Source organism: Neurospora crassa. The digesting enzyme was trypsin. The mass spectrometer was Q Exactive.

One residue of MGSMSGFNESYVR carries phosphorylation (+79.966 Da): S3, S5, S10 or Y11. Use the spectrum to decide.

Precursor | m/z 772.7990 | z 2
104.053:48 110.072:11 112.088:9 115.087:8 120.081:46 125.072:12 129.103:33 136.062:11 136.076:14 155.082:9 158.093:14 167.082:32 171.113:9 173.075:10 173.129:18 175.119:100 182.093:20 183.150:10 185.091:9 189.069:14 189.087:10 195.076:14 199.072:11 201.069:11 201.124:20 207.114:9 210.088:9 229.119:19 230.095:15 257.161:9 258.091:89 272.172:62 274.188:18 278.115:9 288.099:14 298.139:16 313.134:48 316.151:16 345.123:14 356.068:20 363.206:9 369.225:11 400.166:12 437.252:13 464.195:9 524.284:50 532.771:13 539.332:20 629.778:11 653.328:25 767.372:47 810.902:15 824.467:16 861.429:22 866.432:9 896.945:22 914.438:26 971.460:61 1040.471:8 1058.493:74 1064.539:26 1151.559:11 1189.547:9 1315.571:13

It is on S3, making the peptide MGS(+79.97)MSGFNESYVR. S3, not S5, is consistent with b3 at 356.068 and y9 at 1058.493. Modification at S3 explains y4 at 524.284, y8 at 971.460 and y9 at 1058.493; modification at S10 does not. A modification at S3 accounts for y4 at 524.284, y8 at 971.460 and y9 at 1058.493, whereas one at Y11 does not.

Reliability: 99%
Assigned peaks: imm M at 104.05; imm R-NH3 at 112.09; imm F at 120.08; imm Y at 136.08; y1-NH3 at 158.09; y1 at 175.12; b2 at 189.07; y2-NH3 at 257.16; b3-H3PO4 at 258.09; y2 at 274.19; b3 at 356.07; y3 at 437.25; y4 at 524.28; y11-H3PO4²⁺ at 629.78; y5 at 653.33; y6 at 767.37; y7 at 914.44; y8 at 971.46; y9 at 1058.49; y12-H3PO4 at 1315.57